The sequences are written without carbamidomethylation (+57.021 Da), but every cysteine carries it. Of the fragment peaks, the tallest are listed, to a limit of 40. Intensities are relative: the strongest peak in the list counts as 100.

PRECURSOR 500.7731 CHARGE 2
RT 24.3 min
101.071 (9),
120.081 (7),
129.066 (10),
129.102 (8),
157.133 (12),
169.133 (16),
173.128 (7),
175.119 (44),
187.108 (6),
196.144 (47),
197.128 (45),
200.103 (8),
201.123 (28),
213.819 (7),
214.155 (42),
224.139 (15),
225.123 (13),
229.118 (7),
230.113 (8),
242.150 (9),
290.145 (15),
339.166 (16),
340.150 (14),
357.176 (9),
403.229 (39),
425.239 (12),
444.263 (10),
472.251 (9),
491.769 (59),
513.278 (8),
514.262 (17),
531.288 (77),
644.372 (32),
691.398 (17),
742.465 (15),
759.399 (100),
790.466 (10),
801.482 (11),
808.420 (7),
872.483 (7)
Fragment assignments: y1 +R (175.119), y2 +D (290.145), y3 +L (403.229), y4 +Q (531.288), y5 +I (644.372), y6 +D (759.399), y7 +I (872.483), b2 +QI (242.150), b3 +D (357.176), y4-H2O (513.278), y4-NH3 (514.262), b2-H2O (224.139), b2-NH3 (225.123), b3-H2O (339.166), b3-NH3 (340.150), b7-H2O (808.420), a1 (101.071), a2 (214.155), p-H2O 2+ (491.769), int(ID-CO) (201.123), int(ID) (229.118)
Likeliest peptide: QIDIQLDR (0.99)
Modified residues: none | Precursor error: -3.3 ppm | Bond coverage: 7 of 7 | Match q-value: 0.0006

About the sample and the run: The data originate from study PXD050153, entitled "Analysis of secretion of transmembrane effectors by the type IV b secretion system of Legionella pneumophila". Sample: Legionella pneumophila. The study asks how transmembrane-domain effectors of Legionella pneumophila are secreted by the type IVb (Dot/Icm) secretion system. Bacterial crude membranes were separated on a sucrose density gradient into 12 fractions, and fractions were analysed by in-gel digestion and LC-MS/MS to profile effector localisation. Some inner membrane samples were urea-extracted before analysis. Cleaved with trypsin. Mass spectrometer Q Exactive, fragmentation HCD.